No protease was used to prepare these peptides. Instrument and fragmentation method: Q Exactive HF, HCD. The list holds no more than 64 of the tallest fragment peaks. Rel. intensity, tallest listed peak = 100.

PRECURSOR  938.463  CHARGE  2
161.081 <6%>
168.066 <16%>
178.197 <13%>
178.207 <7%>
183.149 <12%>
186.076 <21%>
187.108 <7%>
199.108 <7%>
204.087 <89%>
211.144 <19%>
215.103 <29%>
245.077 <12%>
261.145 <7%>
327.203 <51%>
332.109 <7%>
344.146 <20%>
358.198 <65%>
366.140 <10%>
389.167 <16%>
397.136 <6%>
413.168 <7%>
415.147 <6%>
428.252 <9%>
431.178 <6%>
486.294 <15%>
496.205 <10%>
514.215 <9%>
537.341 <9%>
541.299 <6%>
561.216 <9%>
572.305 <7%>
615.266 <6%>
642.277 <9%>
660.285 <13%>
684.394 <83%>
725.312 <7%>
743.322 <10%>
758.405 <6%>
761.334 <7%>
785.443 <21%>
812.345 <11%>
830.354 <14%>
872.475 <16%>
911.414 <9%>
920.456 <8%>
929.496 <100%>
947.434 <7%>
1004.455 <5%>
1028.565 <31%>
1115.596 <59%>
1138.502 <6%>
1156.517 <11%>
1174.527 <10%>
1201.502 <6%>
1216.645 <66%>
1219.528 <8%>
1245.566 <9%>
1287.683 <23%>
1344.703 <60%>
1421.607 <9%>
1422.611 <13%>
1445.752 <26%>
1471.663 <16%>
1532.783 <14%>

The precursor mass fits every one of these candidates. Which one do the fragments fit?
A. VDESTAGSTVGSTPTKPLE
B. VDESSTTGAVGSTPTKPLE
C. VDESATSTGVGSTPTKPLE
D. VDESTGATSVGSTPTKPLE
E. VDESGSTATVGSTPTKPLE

Result: D, VDESTGATSVGSTPTKPLE. b and y ions matched in the spectrum: 18 for A, 15 for B, 15 for C, 21 for D and 15 for E.

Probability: 0.99
Fragment ions: {"y2 +LE": 261.15, "y3 +P": 358.20, "y4 +K": 486.29, "y6 +PT": 684.39, "y7 +T": 785.44, "y8 +S": 872.48, "y9 +G": 929.50, "y10 +V": 1028.57, "y11 +S": 1115.60, "y12 +T": 1216.65, "y13 +A": 1287.68, "y14 +G": 1344.70, "y15 +T": 1445.75, "y16 +S": 1532.78, "b2 +VD": 215.10, "b3 +E": 344.15, "b4 +S": 431.18, "b7 +TGA": 660.29, "b8 +T": 761.33, "b10 +SV": 947.43, "b11 +G": 1004.46, "b4-H2O": 413.17, "b5-H2O": 514.22, "b7-H2O": 642.28, "b8-H2O": 743.32, "b9-H2O": 830.35, "b13-H2O": 1174.53, "a2": 187.11, "int PL-CO": 183.15, "int TP": 199.11, "int PL": 211.14, "int DE": 245.08, "int PTK": 327.20, "int DES": 332.11, "int TPTK": 428.25, "int PTKPL": 537.34}